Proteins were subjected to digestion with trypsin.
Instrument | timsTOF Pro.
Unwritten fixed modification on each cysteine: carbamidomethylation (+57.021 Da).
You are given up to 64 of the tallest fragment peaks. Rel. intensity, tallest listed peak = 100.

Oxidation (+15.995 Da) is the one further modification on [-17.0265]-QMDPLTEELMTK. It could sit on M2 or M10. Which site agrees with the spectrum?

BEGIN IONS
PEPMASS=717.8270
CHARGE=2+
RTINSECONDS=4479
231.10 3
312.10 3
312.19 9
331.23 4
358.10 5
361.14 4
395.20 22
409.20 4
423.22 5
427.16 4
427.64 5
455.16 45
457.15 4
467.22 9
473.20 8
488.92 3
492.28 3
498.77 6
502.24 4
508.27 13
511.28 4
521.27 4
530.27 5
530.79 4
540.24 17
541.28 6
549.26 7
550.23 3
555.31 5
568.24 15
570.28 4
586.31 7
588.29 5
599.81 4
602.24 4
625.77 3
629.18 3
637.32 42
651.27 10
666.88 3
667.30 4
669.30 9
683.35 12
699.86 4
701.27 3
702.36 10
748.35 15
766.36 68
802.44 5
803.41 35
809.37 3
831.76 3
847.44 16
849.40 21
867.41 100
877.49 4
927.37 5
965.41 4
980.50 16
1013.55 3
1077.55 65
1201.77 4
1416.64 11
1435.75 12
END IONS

The modification is located at M10, i.e. [-17.0265]-QMDPLTEELM[+15.9949]TK. There is a fit between y_6 at 766.36, y_7 at 867.41 and y_9 at 1077.55 and M10, and none between y_6 at 766.36, y_7 at 867.41 and y_9 at 1077.55 and M2.

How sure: 99%
Peak annotations:
internal-TE	231.10
b_3	358.10
a_4	427.16
b_4	455.16
y_4	508.27
y_9-18^2	530.27
b_5-18	550.23
b_5	568.24
internal-PLTEE	570.28
y_5	637.32
b_6-18	651.27
b_6	669.30
y_6-64	702.36
y_6-18	748.35
y_6	766.36
y_7-64	803.41
y_7-18	849.40
y_7	867.41
b_8	927.37
y_8	980.50
y_9-64	1013.55
y_9	1077.55